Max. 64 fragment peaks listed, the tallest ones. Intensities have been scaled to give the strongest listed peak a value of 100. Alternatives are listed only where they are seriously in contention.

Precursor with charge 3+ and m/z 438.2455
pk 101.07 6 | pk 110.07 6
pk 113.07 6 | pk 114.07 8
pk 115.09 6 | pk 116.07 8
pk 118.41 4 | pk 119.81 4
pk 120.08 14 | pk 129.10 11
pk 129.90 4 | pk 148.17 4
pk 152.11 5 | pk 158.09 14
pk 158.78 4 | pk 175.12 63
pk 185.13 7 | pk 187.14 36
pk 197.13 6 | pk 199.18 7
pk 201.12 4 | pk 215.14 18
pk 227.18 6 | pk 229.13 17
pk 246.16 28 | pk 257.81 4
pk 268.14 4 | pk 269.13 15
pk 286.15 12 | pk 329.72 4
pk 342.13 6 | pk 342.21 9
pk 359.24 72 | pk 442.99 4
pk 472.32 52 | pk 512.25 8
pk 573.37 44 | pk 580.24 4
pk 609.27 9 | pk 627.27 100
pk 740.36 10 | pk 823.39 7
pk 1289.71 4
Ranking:
1. ERPEDITLLAR [0.99]
Modifications: none | Calculated mass: 1311.7147 Da | Precursor error: +0.0 ppm | Matched intensity: 82% | Bond coverage: 8 of 10 | From protein: DNA-binding transcriptional regulator NtrC (ntrC, Q0K993) | Position in protein: 309-319 | Protein's organism: Cupriavidus necator | Precursor neutral mass: 1311.715 Da
What each peak is:
pk 101.07 6 ? | pk 110.07 6 ?
pk 113.07 6 ? | pk 114.07 8 ?
pk 115.09 6 ? | pk 116.07 8 ?
pk 118.41 4 ? | pk 119.81 4 ?
pk 120.08 14 ? | pk 129.10 11 ?
pk 129.90 4 ? | pk 148.17 4 ?
pk 152.11 5 ? | pk 158.09 14 y1-NH3
pk 158.78 4 ? | pk 175.12 63 y1
pk 185.13 7 int LA | pk 187.14 36 int IT-CO
pk 197.13 6 int IT-H2O | pk 199.18 7 int LL-CO
pk 201.12 4 ? | pk 215.14 18 int IT
pk 227.18 6 int LL | pk 229.13 17 y2-NH3
pk 246.16 28 y2 | pk 257.81 4 ?
pk 268.14 4 b2-H2O | pk 269.13 15 b2-NH3
pk 286.15 12 b2 | pk 329.72 4 ?
pk 342.13 6 int PED | pk 342.21 9 y3-NH3
pk 359.24 72 y3 | pk 442.99 4 ?
pk 472.32 52 y4 | pk 512.25 8 b4
pk 573.37 44 y5 | pk 580.24 4 ?
pk 609.27 9 b5-H2O | pk 627.27 100 b5
pk 740.36 10 b6 | pk 823.39 7 ?
pk 1289.71 4 ?

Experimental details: The analysed material came from Cupriavidus necator H16. Recorded for this sample: strain: Re2058/pCB113 (derived from H16); material: promoter pull-down eluate from crude protein extract; medium: mineral salts medium with canola oil and urea; treatment: promoter DNA pull-down. Protein cleavage by trypsin. The instrument in this experiment was Q Exactive HF. Peaks come from MaxQuant's processed lists, in which most multiply charged fragments are given as 1+.